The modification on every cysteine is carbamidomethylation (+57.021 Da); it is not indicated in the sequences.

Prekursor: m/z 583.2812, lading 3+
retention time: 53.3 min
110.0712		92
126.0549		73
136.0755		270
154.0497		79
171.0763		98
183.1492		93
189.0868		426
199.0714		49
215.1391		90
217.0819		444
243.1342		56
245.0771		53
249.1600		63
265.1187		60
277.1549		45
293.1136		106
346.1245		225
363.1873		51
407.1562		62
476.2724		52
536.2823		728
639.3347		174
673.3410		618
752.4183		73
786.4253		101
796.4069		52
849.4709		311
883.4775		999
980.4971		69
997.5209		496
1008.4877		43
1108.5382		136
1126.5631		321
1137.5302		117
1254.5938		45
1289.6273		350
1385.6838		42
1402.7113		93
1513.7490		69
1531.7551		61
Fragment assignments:
m/z 536.2823: y4
m/z 673.3410: y5 +H
m/z 786.4253: y6 +I
m/z 883.4775: y7 +P
m/z 997.5209: y8 +N
m/z 1126.5631: y9 +E
m/z 1289.6273: y10 +Y
m/z 1402.7113: y11 +L
m/z 1531.7551: y12 +E
m/z 217.0819: b2 +SE
m/z 346.1245: b3 +E
m/z 980.4971: y8-NH3
m/z 1385.6838: y11-NH3
m/z 1513.7490: y12-H2O
m/z 199.0714: b2-H2O
m/z 189.0868: a2
m/z 215.1391: int. EL-CO
m/z 243.1342: int. EL
m/z 249.1600: int. LY-CO
m/z 265.1187: int. YT
m/z 277.1549: int. LY
m/z 293.1136: int. YE
m/z 407.1562: int. YEN
m/z 110.0712: imm. H
m/z 136.0755: imm. Y
ID: SEELYENPIHPYTR - almost certain
Elemental formula: C78H114N20O26; Monoisotopic mass: 1746.8213 Da; Error: +0.3 ppm; Residues whose order the peaks leave open: S1-E2, P11-R14

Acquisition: Digest: trypsin. MS instrument: Orbitrap Exploris 480.